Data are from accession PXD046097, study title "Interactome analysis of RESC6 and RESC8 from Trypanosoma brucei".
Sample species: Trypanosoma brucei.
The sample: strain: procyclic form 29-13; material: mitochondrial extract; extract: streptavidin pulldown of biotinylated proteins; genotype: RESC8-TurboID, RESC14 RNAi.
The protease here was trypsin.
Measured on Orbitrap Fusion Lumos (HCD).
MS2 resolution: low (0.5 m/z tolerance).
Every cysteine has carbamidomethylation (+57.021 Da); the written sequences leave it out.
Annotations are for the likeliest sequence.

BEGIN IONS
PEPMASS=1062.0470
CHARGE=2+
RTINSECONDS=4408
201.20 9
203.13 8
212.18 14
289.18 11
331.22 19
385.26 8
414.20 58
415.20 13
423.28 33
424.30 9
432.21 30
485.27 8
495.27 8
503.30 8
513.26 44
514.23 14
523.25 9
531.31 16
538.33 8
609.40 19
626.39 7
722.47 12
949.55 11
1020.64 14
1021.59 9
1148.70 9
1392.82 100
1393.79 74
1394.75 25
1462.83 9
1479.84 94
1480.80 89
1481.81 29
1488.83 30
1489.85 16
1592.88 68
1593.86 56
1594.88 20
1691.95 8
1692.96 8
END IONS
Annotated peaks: 423.28: y3, 538.33: y4, 609.40: y5, 722.47: y6, 949.55: y8, 1020.64: y9, 1148.70: y10, 1392.82: y12, 1479.84: y13, 1592.88: y14, 1691.95: y15, 203.13: b2, 331.22: b3, 432.21: b4, 531.31: b5, 1462.83: y13-NH3, 414.20: b4-H2O, 513.26: b5-H2O, 626.39: b6-H2O, 503.30: a5, 424.30: y3 isotope, 1021.59: y9 isotope, 1393.79: y12 isotope, 1480.80: y13 isotope, 1593.86: y14 isotope, 1692.96: y15 isotope
Call: SDQTVISPFQANLIADTFR (secure, 99%)
Residues whose order the peaks leave open: S1-D2, P8-F9, N12-L13, T17-R19